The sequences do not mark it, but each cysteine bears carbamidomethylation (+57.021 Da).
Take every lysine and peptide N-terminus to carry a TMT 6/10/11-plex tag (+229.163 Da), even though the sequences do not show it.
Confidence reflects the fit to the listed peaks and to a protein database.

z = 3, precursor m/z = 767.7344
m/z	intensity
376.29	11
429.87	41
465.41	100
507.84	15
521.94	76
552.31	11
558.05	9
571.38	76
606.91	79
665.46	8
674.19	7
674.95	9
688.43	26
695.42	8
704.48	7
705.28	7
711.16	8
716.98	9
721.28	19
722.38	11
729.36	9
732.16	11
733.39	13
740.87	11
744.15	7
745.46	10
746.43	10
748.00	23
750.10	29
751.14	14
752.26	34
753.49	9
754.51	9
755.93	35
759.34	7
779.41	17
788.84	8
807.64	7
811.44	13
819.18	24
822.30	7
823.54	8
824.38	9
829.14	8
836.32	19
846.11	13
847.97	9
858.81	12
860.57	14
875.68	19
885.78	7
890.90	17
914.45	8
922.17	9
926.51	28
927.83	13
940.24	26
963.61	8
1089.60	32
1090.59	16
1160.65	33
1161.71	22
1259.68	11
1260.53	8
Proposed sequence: NDYVHALVAYFNIEFTR, probability 0.99
Elemental formula: C105[13C]4H158N25[15N]O29
Calculated mass: 2300.1793 Da
Intensity explained: 58%
Protein: Protein arginine N-methyltransferase 1 (PRMT1, Q99873)
Position in protein: 278-294
Stretches of unproven order: N1-D2, Y3-V4, F15-R17
Ions assigned: 552.31 = y4, 665.46 = y5, 779.41 = y6, 926.51 = y7, 1089.60 = y8, 1160.65 = y9, 1259.68 = y10, 922.17 = y15(2+), 721.28 = b4, 429.87 = b5(2+), 465.41 = b6(2+), 521.94 = b7(2+), 571.38 = b8(2+), 606.91 = b9(2+), 688.43 = b10(2+), 819.18 = b12(2+), 875.68 = b13(2+), 940.24 = b14(2+), 704.48 = b4-17, 1090.59 = y8 iso1, 1161.71 = y9 iso1, 1260.53 = y10 iso1

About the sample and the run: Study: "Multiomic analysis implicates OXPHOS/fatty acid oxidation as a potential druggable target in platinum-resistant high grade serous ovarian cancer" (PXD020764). Taxon: Homo sapiens. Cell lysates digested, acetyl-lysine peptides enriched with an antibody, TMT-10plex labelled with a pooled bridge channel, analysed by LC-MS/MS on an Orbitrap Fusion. The sample: material: cells; health: high grade serous ovarian cancer; extract: acetyl-lysine peptide enrichment (acetylome); multiplexed conditions: cell line pairs (platinum-sensitive and resistant), carboplatin 8 h, 24 h or vehicle, plus bridge channel. Cleaved with trypsin. Instrument: Orbitrap Fusion; fragmentation: CID. MS2 resolution: low (0.5 m/z tolerance).